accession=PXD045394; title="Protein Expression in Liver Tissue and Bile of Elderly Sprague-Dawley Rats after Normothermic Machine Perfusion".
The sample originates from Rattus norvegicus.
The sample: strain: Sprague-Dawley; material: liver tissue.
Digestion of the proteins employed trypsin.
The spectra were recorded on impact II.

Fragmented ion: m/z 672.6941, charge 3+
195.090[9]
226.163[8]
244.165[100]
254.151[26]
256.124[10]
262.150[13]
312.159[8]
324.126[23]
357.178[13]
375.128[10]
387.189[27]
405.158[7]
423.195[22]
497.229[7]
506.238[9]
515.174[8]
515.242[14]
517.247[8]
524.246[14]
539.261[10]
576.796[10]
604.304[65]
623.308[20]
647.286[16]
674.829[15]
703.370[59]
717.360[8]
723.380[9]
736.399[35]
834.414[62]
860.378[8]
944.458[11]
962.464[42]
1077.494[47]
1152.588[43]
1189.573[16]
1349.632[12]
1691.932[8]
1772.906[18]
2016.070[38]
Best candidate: GHEVTVLKPSAYYVLDPK
Probability: 99%
PTMs: none | Residues whose order the peaks leave open: G1-H2, P9-Y13, V14-D16, P17-K18
Marked peaks: 244.165 y2; 1152.588 y10; 576.796 y10++; 195.090 b2; 324.126 b3; 423.195 b4; 524.246 b5; 623.308 b6; 312.159 b6++; 736.399 b7; 723.380 b13++; 1772.906 b16; 506.238 b5-H2O; 2016.070 parent